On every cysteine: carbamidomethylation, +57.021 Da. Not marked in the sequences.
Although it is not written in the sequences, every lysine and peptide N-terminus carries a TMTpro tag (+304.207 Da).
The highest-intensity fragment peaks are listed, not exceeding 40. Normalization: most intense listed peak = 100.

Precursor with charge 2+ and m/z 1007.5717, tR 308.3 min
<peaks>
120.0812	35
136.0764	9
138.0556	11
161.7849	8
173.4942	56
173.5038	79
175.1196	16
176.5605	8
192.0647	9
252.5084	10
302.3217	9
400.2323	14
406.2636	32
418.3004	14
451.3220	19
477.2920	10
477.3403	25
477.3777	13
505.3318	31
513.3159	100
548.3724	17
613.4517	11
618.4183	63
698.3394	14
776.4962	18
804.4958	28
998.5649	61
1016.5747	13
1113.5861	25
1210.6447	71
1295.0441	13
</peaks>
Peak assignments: 175.12 -> y_1 +R, 400.23 -> y_4 +PAG, 513.32 -> y_5 +I, 998.56 -> y_10, 1113.59 -> y_11 +N[Deamidated], 1210.64 -> y_12 +P, 406.26 -> b_1 +T, 505.33 -> b_2 +V, 618.42 -> b_3 +L, 804.50 -> b_4 +W, 1016.57 -> b_6 +PN[Deamidated], 477.34 -> a_2, 776.50 -> a_4
First choice: TVLWPN[Deamidated]GLSLDIPAGR
Confidence: confident, 99%
Alternatives: none
Modified residues: deamidation on N6
Formula: C86[13C]7H149N21[15N]2O26
Calculated mass: 2013.1220 Da
Intensity explained: 59%
Source protein: Prolow-density lipoprotein receptor-related protein 1 (Lrp1, Q91ZX7)
Precursor neutral mass: 2013.129 Da
Order not shown by the fragments: G7-D11, P13-G15

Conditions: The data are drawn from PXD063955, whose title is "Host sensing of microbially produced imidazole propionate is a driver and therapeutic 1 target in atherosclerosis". The material is from Mus musculus. Proteolysis was carried out with trypsin. Instrument: Orbitrap Fusion; fragmentation: HCD.